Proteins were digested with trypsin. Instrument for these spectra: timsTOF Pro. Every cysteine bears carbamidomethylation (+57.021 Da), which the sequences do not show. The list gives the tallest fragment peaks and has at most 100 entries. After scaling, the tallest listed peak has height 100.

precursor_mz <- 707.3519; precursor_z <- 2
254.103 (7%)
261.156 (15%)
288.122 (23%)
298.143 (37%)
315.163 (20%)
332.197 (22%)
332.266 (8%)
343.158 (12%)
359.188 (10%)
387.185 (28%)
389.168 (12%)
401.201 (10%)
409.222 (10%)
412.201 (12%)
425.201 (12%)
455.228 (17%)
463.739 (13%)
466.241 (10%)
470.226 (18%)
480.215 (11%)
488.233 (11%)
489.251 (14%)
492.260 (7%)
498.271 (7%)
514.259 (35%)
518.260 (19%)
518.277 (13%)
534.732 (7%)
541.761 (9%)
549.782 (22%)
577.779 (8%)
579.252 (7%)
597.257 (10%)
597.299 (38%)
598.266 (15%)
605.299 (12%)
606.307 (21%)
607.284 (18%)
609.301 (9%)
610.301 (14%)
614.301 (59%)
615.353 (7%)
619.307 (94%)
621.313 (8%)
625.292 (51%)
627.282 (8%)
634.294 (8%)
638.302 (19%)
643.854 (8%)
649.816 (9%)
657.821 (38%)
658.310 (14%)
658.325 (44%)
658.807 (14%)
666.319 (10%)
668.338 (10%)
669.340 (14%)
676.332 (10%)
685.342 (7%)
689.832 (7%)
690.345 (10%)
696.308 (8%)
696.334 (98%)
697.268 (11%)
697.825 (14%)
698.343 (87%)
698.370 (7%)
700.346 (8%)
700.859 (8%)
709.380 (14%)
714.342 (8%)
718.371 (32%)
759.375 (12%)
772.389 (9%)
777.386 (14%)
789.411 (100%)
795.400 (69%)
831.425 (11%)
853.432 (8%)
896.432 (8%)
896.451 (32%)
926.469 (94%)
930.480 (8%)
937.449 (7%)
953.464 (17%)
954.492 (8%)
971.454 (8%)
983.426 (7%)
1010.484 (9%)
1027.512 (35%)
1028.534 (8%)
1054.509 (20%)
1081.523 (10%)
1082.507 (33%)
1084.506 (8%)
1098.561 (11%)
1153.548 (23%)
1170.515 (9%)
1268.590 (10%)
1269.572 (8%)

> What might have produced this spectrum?
VSEATHAVTGEANK
Chance of being right: 99%
Alternative assignments: none

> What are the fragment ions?
y2+	261.156
b3-H2O+	298.143
y3-NH3+	315.163
y3+	332.197
b4+	387.185
internal-SEAT	389.168
internal-THAV	409.222
y9-NH3++	455.228
y9++	463.739
b5-H2O+	470.226
b5+	488.233
y10++	514.259
y5+	518.260
b11++	541.761
y11++	549.782
a6+	597.299
y12-H2O++	605.299
b6-H2O+	607.284
y12++	614.301
y6+	619.307
b6+	625.292
b13++	634.294
y13++	657.821
y13++ isotope	658.325
a7+	668.338
b7+	696.334
p-H2O++	698.343
y7+	718.371
y8-NH3+	772.389
b8-H2O+	777.386
y8+	789.411
b8+	795.400
b9+	896.451
y9+	926.469
b10+	953.464
y10-NH3+	1010.484
y10+	1027.512
y11-NH3+	1081.523
b11+	1082.507
y11+	1098.561
b12+	1153.548

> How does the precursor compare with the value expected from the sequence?
m/z (calc) = 707.3521; error = -0.2 ppm.

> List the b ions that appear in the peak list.
b4, b5, b6, b7, b8, b9, b10, b11, b12 and b13.

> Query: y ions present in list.
y2, y3, y5, y6, y7, y8, y9, y10, y11, y12 and y13.

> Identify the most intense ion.
For m/z 789.411, the assignment is y8+: the last 8 residues (AVTGEANK), charge 1+.